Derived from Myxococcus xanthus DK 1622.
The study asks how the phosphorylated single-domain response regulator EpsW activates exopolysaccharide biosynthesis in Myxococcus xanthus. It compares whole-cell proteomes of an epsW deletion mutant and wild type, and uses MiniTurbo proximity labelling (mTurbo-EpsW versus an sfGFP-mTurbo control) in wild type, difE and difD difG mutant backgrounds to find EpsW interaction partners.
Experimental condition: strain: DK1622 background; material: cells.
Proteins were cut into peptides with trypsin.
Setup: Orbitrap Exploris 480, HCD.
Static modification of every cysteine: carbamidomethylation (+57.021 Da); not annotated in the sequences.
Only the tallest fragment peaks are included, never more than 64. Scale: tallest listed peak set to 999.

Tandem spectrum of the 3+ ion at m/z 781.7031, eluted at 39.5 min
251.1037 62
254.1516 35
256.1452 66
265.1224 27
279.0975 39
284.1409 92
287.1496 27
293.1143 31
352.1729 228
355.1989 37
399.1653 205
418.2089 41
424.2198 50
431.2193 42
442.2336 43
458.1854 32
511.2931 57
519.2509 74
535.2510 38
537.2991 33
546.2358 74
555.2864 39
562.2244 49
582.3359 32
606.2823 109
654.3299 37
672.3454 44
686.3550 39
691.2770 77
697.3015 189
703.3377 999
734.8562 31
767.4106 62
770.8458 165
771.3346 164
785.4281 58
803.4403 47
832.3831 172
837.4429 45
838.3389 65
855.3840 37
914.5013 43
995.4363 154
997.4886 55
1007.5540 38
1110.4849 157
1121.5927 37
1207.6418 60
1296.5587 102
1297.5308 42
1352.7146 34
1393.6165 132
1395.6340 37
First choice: LSTASLMVFPWDYEPSTGDAR (confident)
Molecular formula: C105H155N25O34S
Theoretical neutral mass: 2342.0889 Da
Precursor mass error: -0.6 ppm
Share of listed intensity explained: 72%
Protein match: Phosphoribosyl transferase domain protein (MXAN_1075, Q1DDD8)
Residues: 217-237
Measured neutral mass: 2342.087 Da
Residues whose order the peaks leave open: L1-V8, G18-R21
Assignments:
- 703.34: y7
- 352.17: y7++
- 399.17: int. PWD
- 697.30: y12++
- 832.38: y8
- 770.85: y13++
- 1110.48: y10
- 995.44: y9
- 1393.62: y12
- 606.28: y6
- 1296.56: y11
- 284.14: int. PW
- 691.28: int. PWDYE
- 519.25: y5
- 546.24: int. FPWD
- 256.15: int. PW-CO
- 251.10: int. DY-CO
- 785.43: b8-H2O
- 803.44: b8
- 442.23: b5-H2O
- 418.21: y4
- 279.10: int. DY
- 686.36: b7-H2O
- 355.20: b4-H2O
- 293.11: int. YE